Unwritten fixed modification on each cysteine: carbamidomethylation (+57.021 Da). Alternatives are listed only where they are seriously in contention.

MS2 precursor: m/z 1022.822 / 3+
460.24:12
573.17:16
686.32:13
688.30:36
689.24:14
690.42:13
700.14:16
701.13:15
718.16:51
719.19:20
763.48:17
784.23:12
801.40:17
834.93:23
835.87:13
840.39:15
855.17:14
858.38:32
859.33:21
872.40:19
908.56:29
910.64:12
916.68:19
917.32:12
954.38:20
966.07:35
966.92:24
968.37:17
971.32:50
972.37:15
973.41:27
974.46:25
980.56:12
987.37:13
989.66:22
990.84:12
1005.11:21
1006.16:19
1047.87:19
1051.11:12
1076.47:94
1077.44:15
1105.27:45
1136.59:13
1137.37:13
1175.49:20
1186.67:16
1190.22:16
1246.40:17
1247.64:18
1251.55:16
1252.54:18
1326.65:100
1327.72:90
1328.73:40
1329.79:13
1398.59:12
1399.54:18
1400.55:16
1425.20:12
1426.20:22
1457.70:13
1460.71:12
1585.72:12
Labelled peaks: 1105.27 b19^2, 688.30 y6, 966.07 b17^2, 858.38 y8, 908.56 b16^2, 973.41 y9, 834.93 b15^2, 859.33 y8 isotope, 916.68 y24^3, 1047.87 b18^2, 1252.54 y22^2, 801.40 y7, 1190.22 b21^2, 1251.55 y11, 573.17 y5, 840.39 y8-H2O, 689.24 y6 isotope, 1136.59 y10, 1398.59 y12, 1425.20 b25^2, 1460.71 b26^2
Sequences that fit:
1. GFDPFGFAKPAEYLQFDYDGLDQNLAK: 90%
PTMs: none
Molecular formula: C144H200N32O43
Monoisotopic mass: 3065.4447 Da
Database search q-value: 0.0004
Measured neutral mass: 3065.444 Da
Residues whose order the peaks leave open: G1-D3, P4-F5, G6-Q15, Q23-L25

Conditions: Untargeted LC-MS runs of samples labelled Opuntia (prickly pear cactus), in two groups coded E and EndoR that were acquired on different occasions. Cleaved with trypsin. Ion dissociation was performed by CID. Expect fragment mass errors of up to 0.5 m/z.